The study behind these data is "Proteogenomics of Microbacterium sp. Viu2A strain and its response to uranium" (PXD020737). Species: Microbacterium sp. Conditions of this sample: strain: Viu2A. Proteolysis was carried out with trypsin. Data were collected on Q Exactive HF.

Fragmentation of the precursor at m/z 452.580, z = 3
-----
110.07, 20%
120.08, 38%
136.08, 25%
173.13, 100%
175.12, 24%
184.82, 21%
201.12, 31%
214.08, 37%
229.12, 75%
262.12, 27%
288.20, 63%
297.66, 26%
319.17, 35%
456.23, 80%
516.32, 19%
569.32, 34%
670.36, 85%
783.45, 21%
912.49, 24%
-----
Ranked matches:
* GSSLVELTLHSGR (99%)
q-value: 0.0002; Residues the ladder does not order: G1-V5, S11-G12
Matched peaks: 173.13 [SL-CO internal]; 670.36 [y6]; 456.23 [y4]; 229.12 [VE internal]; 214.08 [b3-H2O]; 319.17 [y3]; 569.32 [y5]; 201.12 [SL internal]; 912.49 [y8]; 175.12 [y1]; 783.45 [y7]; 110.07 [H immonium]